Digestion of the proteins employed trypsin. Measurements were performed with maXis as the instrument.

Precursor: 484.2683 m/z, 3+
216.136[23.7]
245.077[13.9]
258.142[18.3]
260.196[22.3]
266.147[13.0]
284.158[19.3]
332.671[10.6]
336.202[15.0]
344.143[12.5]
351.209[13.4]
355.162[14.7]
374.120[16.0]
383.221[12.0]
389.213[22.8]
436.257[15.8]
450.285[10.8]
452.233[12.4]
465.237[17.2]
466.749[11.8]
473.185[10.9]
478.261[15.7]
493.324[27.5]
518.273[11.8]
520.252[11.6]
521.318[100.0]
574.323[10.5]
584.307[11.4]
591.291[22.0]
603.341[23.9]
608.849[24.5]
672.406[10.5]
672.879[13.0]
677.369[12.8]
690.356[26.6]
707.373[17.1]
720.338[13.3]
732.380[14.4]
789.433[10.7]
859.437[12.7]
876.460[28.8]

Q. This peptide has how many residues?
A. 13 amino acid residues.

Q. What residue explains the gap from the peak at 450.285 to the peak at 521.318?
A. Gap: 71.033 | Match: alanine (A) | Residue mass: 71.037

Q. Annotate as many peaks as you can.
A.
y2 +LK	260.196
y5 +DEV	603.341
y6 +E	732.380
y12²⁺	677.369
b4	450.285
b5 +A	521.318
b3-NH3	336.202
b7-H2O²⁺	351.209
a5	493.324
prec-H2O³⁺	478.261
internal DEV	344.143
internal EDE	374.120
internal EDEV	473.185

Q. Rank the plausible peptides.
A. PVRPAPTEDEVLK
Confidence in the match: very strong